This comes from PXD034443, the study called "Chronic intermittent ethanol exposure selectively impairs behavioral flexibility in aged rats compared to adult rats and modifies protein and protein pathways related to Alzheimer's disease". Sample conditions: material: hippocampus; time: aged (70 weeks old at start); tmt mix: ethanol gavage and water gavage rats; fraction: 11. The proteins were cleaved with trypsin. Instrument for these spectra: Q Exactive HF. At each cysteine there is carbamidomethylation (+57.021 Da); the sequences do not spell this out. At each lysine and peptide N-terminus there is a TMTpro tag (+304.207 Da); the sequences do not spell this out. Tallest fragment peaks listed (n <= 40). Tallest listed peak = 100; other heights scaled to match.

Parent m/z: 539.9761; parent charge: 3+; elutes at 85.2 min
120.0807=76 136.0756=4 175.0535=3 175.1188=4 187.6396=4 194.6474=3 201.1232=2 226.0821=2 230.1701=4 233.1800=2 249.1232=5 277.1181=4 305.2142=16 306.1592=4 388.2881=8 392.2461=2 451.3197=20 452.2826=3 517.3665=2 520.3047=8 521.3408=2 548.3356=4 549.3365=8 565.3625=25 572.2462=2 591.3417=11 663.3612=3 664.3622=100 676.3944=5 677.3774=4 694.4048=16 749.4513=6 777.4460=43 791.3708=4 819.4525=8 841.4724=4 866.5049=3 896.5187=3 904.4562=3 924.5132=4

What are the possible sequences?
PFDLFENK, probability 0.99

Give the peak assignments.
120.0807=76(F immonium) 136.0756=4(unknown) 175.0535=3(unknown) 175.1188=4(unknown) 187.6396=4(unknown) 194.6474=3(unknown) 201.1232=2(unknown) 226.0821=2(unknown) 230.1701=4(unknown) 233.1800=2(unknown) 249.1232=5(internal FE-CO) 277.1181=4(internal FE) 305.2142=16(tag ion) 306.1592=4(unknown) 388.2881=8(unknown) 392.2461=2(unknown) 451.3197=20(y1+) 452.2826=3(unknown) 517.3665=2(unknown) 520.3047=8(unknown) 521.3408=2(a2+) 548.3356=4(y2-NH3+) 549.3365=8(b2+) 565.3625=25(y2+) 572.2462=2(unknown) 591.3417=11(unknown) 663.3612=3(unknown) 664.3622=100(b3+) 676.3944=5(y3-H2O+) 677.3774=4(y3-NH3+) 694.4048=16(y3+) 749.4513=6(a4+) 777.4460=43(b4+) 791.3708=4(unknown) 819.4525=8(unknown) 841.4724=4(y4+) 866.5049=3(unknown) 896.5187=3(a5+) 904.4562=3(unknown) 924.5132=4(b5+)

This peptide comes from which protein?
Heat shock protein HSP 90-beta (Hsp90ab1, P34058), residues 340 to 347.

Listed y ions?
y1, y2, y3 and y4.

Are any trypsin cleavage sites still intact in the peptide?
Zero.